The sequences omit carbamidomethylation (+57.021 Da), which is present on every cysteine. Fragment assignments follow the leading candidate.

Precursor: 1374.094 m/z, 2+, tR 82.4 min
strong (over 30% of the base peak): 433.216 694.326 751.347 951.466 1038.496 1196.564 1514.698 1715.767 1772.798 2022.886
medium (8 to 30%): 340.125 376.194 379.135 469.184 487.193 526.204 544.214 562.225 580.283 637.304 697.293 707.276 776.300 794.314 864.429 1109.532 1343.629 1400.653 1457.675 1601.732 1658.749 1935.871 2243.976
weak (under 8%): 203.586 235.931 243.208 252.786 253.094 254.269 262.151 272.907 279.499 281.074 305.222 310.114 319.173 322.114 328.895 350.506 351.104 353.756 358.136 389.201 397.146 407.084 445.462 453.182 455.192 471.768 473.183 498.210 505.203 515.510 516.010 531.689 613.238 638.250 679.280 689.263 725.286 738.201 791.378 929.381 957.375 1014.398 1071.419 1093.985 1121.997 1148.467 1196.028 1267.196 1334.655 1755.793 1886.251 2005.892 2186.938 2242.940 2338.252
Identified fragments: y2 262.151; y3 319.173; y4 376.194; y5 433.216; y6 580.283; y7 637.304; y8 694.326; y9 751.347; y10 864.429; y11 951.466; y12 1038.496; y13 1109.532; y14 1196.564; y15 1343.629; y16 1400.653; y17 1457.675; y18 1514.698; y19 1601.732; y20 1658.749; y21 1715.767; y22 1772.798; y23 1935.871; y24 2022.886; y26^2 1121.997; b5 358.136; b6 505.203; b7 562.225; b8 725.286; b4-H2O 253.094; b5-H2O 340.125; b6-H2O 487.193; b7-H2O 544.214; b8-H2O 707.276; b9-H2O 794.314; b10-H2O 957.375; b11-H2O 1014.398; b12-H2O 1071.419; a8 697.293; int. SFGY 455.192
Proposed sequence: (ac)-GGGGSFGYSYGGGSGGGFSASSLGGGFGGGSR [0.99]
PTMs: acetylation on the N-terminus | Molecular formula: C117H163N35O43 | Theoretical neutral mass: 2746.1644 Da | Share of listed intensity explained: 81% | Precursor neutral mass: 2746.173 Da | Residues the ladder does not order: G1-S5, S31-R32

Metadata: The specimen is from Homo sapiens. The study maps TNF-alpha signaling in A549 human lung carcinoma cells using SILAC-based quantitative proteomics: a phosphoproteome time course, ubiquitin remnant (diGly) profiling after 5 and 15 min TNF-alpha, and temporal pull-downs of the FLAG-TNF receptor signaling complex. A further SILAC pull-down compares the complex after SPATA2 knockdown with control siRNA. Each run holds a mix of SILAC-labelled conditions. Sample conditions: strain: A549; material: cells; treatment: TNF-alpha; extract: FLAG-TNF receptor complex pull-down, in-gel digestion; method: SILAC labelling; fraction: 6. Cleavage enzyme: trypsin. How were the ions fragmented? By HCD.